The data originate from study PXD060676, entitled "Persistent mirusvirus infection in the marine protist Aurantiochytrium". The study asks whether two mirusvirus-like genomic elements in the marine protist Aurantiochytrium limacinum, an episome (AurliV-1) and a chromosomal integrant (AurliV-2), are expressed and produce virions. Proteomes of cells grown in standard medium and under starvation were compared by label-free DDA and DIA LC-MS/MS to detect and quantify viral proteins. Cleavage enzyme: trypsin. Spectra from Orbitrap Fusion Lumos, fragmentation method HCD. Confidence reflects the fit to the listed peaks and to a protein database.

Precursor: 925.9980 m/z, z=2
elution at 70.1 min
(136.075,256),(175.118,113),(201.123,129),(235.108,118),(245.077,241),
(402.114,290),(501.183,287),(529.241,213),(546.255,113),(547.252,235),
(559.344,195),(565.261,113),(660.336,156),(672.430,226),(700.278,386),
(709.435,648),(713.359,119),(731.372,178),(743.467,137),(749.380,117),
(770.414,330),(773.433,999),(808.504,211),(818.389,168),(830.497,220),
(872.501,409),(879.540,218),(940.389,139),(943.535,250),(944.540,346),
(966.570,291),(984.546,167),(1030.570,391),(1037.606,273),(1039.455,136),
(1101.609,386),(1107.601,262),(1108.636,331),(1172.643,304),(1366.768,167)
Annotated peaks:
m/z 136.075: immonium Y
m/z 175.118: y1
m/z 235.108: b2
m/z 547.252: b6-H2O
m/z 565.261: b6
m/z 660.336: b7-H2O
m/z 709.435: y7-CH4SO
m/z 731.372: b8-H2O
m/z 749.380: b8
m/z 773.433: y7
m/z 808.504: y8-CH4SO
m/z 872.501: y8
m/z 879.540: y9-CH4SO
m/z 943.535: y9
m/z 944.540: y9 M+1
m/z 966.570: y10-CH4SO
m/z 1030.570: y10
m/z 1037.606: y11-CH4SO
m/z 1101.609: y11
m/z 1172.643: y12
Assignment: YATASALAASAVPALVM[Oxidation]AR isolated at M+1, probability 98%
Formula: C81H136N22O25S | Cleavages seen: 9 of 18 | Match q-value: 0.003 | Observed mass: 1849.981 Da (M+1 peak) | Stretches of unproven order: Y1-A2, T3-A6, P13-A18